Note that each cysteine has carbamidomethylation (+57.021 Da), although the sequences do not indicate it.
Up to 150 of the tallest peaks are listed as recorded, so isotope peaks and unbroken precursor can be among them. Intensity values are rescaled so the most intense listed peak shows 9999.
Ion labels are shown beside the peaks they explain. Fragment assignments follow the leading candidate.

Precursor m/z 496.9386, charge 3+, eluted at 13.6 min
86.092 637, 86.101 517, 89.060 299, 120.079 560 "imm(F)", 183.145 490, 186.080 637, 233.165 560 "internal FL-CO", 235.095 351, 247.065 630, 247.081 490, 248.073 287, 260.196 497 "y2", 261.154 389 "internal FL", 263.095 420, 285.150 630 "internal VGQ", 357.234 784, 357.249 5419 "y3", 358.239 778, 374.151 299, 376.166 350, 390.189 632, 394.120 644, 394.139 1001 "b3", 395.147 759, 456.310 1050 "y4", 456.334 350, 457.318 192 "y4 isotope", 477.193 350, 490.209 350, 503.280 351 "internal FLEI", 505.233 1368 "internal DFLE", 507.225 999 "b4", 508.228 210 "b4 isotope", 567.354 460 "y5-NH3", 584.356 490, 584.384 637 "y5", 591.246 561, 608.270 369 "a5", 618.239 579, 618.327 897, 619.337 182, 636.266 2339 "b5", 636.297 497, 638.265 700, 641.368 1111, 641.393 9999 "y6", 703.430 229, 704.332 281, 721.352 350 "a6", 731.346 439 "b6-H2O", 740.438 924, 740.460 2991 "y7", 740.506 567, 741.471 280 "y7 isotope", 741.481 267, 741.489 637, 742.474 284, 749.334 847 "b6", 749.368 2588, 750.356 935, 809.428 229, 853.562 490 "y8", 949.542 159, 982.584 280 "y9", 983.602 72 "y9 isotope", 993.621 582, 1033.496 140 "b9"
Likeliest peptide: MDFLEIVGQVPLK
Confidence: 99%
Theoretical neutral mass: 1487.8058 Da
Mass error: -7.9 ppm
Matched intensity: 59%
Cleavages seen: 9 of 12
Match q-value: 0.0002
Protein: UDP-N-acetylglucosamine 1-carboxyvinyltransferase (murA, P56189)
Protein positions: 1-13
Species: Helicobacter pylori
Measured neutral mass: 1487.794 Da
Order not shown by the fragments: M1-F3, L12-K13

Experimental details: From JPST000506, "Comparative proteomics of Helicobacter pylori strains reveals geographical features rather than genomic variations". Sample conditions: organism: Helicobacter pylori. The sample was digested using trypsin.